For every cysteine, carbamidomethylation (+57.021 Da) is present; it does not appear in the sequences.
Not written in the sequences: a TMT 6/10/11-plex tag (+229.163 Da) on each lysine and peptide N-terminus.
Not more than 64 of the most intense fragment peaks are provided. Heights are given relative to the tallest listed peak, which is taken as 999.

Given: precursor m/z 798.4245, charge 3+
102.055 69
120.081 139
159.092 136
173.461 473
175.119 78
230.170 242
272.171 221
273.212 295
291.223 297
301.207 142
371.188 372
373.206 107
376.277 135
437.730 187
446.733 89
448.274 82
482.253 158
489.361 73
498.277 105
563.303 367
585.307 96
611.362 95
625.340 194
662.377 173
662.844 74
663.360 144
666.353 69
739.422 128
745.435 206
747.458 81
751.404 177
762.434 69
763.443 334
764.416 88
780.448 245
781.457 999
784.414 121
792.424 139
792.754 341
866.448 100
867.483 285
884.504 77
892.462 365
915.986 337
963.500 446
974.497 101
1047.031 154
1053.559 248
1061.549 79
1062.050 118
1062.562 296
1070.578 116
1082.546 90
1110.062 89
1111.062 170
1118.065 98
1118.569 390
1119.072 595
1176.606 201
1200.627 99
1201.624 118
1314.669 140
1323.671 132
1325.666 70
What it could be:
- AFDVTEAVNFWQQLSRPR [0.99]
Share of listed intensity explained: 51%
Bond coverage: 12 of 17
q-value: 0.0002
Precursor neutral mass: 2392.252 Da
Annotated peaks:
102.055 69 immonium E
120.081 139 immonium F
159.092 136 immonium W
173.461 473 ?
175.119 78 y(1)
230.170 242 whole tag
272.171 221 y(2)
273.212 295 a(1)
291.223 297 ?
301.207 142 b(1)
371.188 372 ?
373.206 107 ?
376.277 135 ?
437.730 187 ?
446.733 89 ?
448.274 82 b(2)
482.253 158 ?
489.361 73 ?
498.277 105 y(4)-NH3
563.303 367 b(3)
585.307 96 ?
611.362 95 y(5)-NH3
625.340 194 ?
662.377 173 b(4)
662.844 74 ?
663.360 144 ?
666.353 69 y(10)^2+
739.422 128 y(6)-NH3
745.435 206 ?
747.458 81 ?
751.404 177 y(12)^2+
762.434 69 ?
763.443 334 ?
764.416 88 ?
780.448 245 ?
781.457 999 ?
784.414 121 ?
792.424 139 parent-H2O^3+
792.754 341 parent-NH3^3+
866.448 100 y(14)^2+
867.483 285 y(7)-NH3
884.504 77 y(7)
892.462 365 b(6)
915.986 337 y(15)^2+
963.500 446 b(7)
974.497 101 ?
1047.031 154 y(17)^2+
1053.559 248 y(8)-NH3
1061.549 79 b(16)^2+
1062.050 118 b(16)^2+ M+1
1062.562 296 b(8)
1070.578 116 y(8)
1082.546 90 ?
1110.062 89 b(17)^2+
1111.062 170 ?
1118.065 98 ?
1118.569 390 ?
1119.072 595 ?
1176.606 201 b(9)
1200.627 99 y(9)-NH3
1201.624 118 y(9)-NH3 M+1
1314.669 140 y(10)-NH3
1323.671 132 b(10)
1325.666 70 ?

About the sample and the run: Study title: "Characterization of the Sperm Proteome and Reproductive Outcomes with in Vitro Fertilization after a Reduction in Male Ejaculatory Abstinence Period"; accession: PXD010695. The sample originates from Homo sapiens. Sample conditions: material: sperm from semen; clinical group: normal. Protease: trypsin. Recorded with HCD fragmentation (instrument: Orbitrap Fusion).